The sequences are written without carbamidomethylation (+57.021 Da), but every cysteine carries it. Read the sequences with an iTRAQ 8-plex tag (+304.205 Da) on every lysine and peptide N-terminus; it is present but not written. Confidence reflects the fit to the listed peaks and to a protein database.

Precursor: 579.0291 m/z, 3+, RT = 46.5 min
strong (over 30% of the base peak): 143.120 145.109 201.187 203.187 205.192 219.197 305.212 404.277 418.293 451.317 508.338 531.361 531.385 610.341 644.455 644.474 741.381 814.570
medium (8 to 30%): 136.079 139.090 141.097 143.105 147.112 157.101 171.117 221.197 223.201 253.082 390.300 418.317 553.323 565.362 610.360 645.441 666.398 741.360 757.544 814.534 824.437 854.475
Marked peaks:
y1: 451.317
y2: 508.338
b1: 418.293
b2: 531.385
b3: 644.455
b4: 757.544
b5: 814.570
a1: 390.300
tag ion: 305.212
Assignment: ILLLGLDNAGK
Probability correct: 0.80
Other candidates: ILILGLDNAGK (confidence 0.15)
The I/L forms fit the peaks equally well.

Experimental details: The biological material was derived from Felis catus. Sample conditions: time: 7 days post-infection. The protease here was trypsin. The instrument in this experiment was TripleTOF 5600.